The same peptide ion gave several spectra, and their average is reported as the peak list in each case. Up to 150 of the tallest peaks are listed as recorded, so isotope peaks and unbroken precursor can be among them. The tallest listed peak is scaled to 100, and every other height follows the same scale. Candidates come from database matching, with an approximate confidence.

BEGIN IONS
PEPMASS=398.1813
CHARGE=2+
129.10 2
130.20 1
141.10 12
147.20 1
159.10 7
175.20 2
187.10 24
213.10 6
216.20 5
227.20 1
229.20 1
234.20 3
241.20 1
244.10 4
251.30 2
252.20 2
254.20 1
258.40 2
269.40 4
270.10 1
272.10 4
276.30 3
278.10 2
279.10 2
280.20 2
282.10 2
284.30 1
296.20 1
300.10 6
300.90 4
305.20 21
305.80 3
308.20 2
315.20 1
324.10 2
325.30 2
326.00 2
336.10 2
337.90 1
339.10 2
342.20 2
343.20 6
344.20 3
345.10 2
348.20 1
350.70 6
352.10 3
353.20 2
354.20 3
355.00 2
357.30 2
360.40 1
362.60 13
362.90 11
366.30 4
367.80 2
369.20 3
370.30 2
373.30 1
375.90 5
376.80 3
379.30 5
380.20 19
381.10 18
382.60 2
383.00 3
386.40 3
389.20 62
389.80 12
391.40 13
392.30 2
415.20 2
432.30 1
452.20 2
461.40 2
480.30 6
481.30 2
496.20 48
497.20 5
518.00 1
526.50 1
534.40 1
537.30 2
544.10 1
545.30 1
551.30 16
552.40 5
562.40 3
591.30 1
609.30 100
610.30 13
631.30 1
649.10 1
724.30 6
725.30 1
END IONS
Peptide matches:
1) ADIDM[+15.9949]SK (high, 99%)
Calculated mass: 794.3480 Da
Matched intensity: 55%
Cleavages seen: 5 of 6
Stretches of unproven order: S6-K7
Identified fragments:
| m/z | ion |
|---|---|
| 159.10 | a2+ |
| 187.10 | b2+ |
| 216.20 | y2-H2O+ |
| 234.20 | y2+ |
| 272.10 | a3+ |
| 282.10 | b3-H2O+ |
| 300.10 | b3+ |
| 305.20 | y5++ |
| 362.60 | y6++ |
| 389.20 | precursor-H2O++ |
| 415.20 | b4+ |
| 496.20 | y4+ |
| 497.20 | y4+ isotope |
| 609.30 | y5+ |
| 610.30 | y5+ isotope |
| 724.30 | y6+ |
| 725.30 | y6+ isotope |

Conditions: Biological source: Schizosaccharomyces pombe. Method used for fragmentation: CID. MS2 resolution: low (0.5 m/z tolerance).